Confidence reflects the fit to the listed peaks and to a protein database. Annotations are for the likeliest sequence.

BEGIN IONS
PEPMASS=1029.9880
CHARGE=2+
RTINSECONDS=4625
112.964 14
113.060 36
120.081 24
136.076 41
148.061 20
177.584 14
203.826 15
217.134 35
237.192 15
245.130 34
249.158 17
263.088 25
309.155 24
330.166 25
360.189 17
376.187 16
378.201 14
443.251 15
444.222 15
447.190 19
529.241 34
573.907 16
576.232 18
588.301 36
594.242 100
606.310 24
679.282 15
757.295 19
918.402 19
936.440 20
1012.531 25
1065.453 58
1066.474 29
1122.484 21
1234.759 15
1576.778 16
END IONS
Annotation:
y1 148.061
y2 263.088
y5 594.242
y6 757.295
y9 1065.453
y10 1122.484
b3 378.201
b5 606.310
y5-H2O 576.232
b3-H2O 360.189
b5-H2O 588.301
a2 249.158
int. PF-CO 217.134
int. PF 245.130
int. PPN 309.155
int. TLD 330.166
int. DIF 376.187
int. LTLD 443.251
int. PFSD 447.190
imm F 120.081
imm Y 136.076
Putative IDs:
#1 YLTLDIFAGPPNYPFSDE, 90%
Molecular formula: C98H135N19O30
Theoretical neutral mass: 2057.9622 Da
Intensity explained: 67%
Backbone bonds with an ion: 8 of 17
Measured neutral mass: 2057.961 Da
Order not fixed by the main ion series: Y1-T3, L4-D5, I6-A8, P10-N12, P14-S16

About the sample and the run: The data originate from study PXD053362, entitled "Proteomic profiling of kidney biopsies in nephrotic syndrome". Organism of origin: Homo sapiens. Kidney biopsies from children and adults with idiopathic nephrotic syndrome, classified as minimal change disease or focal segmental glomerulosclerosis across three age groups, were laser-microdissected into glomeruli and tubulointerstitium and analysed by label-free proteomics. The aim was to find proteomic patterns related to histological pattern and age. Conditions of this sample: material: laser-microdissected kidney biopsy tissue (FFPE); clinical group: idiopathic nephrotic syndrome. Digestion of the proteins employed trypsin. Instrument and fragmentation method: Orbitrap Exploris 480, HCD.